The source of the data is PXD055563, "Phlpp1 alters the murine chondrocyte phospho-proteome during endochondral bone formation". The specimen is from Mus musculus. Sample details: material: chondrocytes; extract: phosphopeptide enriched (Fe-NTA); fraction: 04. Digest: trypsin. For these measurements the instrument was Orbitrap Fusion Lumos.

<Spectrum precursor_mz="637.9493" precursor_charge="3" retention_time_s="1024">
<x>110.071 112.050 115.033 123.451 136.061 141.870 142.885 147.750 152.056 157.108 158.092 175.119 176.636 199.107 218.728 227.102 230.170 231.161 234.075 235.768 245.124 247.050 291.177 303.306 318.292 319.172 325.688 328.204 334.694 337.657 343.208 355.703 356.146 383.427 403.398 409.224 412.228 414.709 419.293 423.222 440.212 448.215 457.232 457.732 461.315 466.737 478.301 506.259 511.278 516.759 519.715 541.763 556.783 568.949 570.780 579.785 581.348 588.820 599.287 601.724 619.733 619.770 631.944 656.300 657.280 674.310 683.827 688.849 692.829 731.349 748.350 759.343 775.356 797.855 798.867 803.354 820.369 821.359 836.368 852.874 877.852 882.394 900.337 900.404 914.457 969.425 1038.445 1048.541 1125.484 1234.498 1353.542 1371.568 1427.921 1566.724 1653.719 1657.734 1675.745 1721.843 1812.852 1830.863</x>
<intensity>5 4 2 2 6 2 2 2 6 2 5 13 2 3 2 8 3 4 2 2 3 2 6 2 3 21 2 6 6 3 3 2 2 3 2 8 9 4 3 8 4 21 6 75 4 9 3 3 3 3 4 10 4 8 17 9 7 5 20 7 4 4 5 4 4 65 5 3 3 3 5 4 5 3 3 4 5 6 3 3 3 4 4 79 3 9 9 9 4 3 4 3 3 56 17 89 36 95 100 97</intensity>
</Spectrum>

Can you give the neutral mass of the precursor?
Applying (m/z − 1.00728) × 3 yields 1910.826 Da.

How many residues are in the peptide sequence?
The peptide is 13 residues long.

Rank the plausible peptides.
(+304.21)-RHSC(+57.02)S(+79.97)PEPEEGSR - confident, 99%

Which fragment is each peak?
175.119 y1 | 319.172 y3 | 448.215 y4 | 674.310 y6 | 337.657 y6++ | 803.354 y7 | 900.404 y8 | 461.315 b1 | 231.161 b1++ | 343.208 b3++ | 423.222 b4++ | 619.770 b7++ | 157.108 y1-H2O | 158.092 y1-NH3 | 245.124 y2-NH3 | 656.300 y6-H2O | 657.280 y6-NH3 | 882.394 y8-H2O | 969.425 y9-H3PO4 | 1353.542 y12-H3PO4 | 581.348 b2-NH3 | 291.177 b2-NH3++ | 334.694 b3-NH3++ | 414.709 b4-NH3++ | 914.457 b5-H3PO4 | 457.732 b5-H3PO4++ | 506.259 b6-H3PO4++ | 570.780 b7-H3PO4++ | 683.827 b9-H3PO4++ | 748.350 b10-H3PO4++ | 820.369 b12-H3PO4++ | 631.944 precursor-H2O+++ | 356.146 internal EPE | 110.071 Imm-H

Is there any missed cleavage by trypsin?
The count is 1, after R1.

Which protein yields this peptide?
Cullin-9 (Cul9, Q80TT8), residues 590 to 602.

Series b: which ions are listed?
b1, b3, b4 and b7.

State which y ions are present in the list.
y1, y3, y4, y6, y7 and y8.